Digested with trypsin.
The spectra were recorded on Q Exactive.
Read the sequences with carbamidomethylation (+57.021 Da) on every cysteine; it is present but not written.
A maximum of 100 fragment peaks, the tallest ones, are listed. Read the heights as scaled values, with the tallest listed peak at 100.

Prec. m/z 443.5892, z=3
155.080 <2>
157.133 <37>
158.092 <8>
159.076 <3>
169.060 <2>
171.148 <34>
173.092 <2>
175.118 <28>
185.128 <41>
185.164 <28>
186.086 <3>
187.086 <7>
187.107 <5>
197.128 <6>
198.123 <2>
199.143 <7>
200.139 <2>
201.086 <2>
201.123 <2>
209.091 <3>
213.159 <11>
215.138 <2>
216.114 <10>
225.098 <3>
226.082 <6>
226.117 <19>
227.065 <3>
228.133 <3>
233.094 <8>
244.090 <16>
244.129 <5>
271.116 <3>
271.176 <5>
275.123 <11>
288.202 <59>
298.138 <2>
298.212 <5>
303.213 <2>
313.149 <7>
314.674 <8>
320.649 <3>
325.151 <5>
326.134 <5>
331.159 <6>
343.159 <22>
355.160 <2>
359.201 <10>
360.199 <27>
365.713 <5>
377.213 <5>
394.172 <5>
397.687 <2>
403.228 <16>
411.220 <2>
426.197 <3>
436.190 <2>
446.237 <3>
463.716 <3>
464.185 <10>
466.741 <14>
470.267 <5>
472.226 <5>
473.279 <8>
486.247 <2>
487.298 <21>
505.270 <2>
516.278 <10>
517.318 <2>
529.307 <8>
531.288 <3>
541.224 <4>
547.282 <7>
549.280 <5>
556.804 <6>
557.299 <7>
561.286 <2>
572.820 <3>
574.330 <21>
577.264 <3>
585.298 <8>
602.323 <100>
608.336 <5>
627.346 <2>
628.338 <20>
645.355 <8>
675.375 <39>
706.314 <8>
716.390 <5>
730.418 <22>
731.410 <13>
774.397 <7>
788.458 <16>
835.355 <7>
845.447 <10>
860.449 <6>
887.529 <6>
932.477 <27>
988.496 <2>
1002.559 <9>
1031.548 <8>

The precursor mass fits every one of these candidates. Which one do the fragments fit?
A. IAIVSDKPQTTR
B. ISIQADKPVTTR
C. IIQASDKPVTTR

A - IAIVSDKPQTTR. Looking at matched b and y ions, we get 15 for A, 5 for B and 4 for C.

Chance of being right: 99%
Fragment assignments: a2 157.133, y1-17 158.092, y1 175.118, b2 185.128, b3 298.212, internal SDK-18 313.149, internal SDK 331.159, y3-18 359.201, y6^2 365.713, y3 377.213, y8^2 466.741, y4 505.270, y9^2 516.278, y10^2 572.820, y5-17 585.298, y5 602.323, y11^2 608.336, y6 730.418, y7 845.447, y8 932.477, y9 1031.548